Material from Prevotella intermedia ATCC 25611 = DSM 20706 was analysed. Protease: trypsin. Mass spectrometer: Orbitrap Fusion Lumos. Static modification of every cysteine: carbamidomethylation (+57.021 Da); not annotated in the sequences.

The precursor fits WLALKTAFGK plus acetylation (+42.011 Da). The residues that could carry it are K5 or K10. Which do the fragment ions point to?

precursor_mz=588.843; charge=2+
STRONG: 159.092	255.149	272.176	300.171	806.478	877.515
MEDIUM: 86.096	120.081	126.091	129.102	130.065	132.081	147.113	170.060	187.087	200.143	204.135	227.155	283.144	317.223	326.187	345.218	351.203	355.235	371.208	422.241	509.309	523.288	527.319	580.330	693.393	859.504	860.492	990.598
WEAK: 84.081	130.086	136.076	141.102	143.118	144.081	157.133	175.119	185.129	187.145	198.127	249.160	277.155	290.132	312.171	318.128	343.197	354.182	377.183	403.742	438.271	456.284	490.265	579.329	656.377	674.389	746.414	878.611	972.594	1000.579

K5 accounts for y3 at 351.203, y4 at 422.241 and y5 at 523.288, which K10 cannot do. The modification is located at K5, i.e. WLALK[Acetyl]TAFGK.

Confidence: 90%
Explained peaks: 84.081 is immonium K-NH3; 86.096 is immonium L/I; 120.081 is immonium F; 126.091 is immonium K(ac)-NH3; 129.102 is y1-H2O; 130.086 is y1-NH3; 143.118 is immonium K(ac); 147.113 is y1; 157.133 is LA-CO internal; 159.092 is immonium W; 185.129 is LA internal; 204.135 is y2; 272.176 is a2; 300.171 is b2; 343.197 is K[Acetyl]TA internal; 351.203 is y3; 355.235 is ALK[Acetyl] internal; 371.208 is b3; 377.183 is TAFG internal; 403.742 is y7 2+; 422.241 is y4; 456.284 is ALK[Acetyl]T internal; 490.265 is K[Acetyl]TAF internal; 523.288 is y5; 580.330 is parent-NH3 2+; 693.393 is y6; 806.478 is y7; 859.504 is y8-H2O; 860.492 is y8-NH3; 877.515 is y8; 972.594 is y9-H2O; 990.598 is y9